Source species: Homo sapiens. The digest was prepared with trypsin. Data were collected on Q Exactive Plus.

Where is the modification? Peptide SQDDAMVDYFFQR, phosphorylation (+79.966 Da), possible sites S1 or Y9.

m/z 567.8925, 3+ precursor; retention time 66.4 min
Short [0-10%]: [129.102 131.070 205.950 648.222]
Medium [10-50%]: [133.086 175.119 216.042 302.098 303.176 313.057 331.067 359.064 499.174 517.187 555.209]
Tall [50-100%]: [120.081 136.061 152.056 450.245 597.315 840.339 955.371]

The position is Y9, as in SQDDAMVDY(+79.97)FFQR. Looking at b5 at 517.187, y5 at 840.339 and y6 at 955.371, the match is with Y9, not with S1.

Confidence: 99%
Explained peaks: 120.081 immonium F | 175.119 y1 | 216.042 immonium Y(ph) | 302.098 int DDA | 303.176 y2 | 331.067 int DY(+79.97)-28 | 359.064 int DY(+79.97) | 450.245 y3 | 499.174 b5-18 | 517.187 b5 | 597.315 y4 | 648.222 b6 | 840.339 y5 | 955.371 y6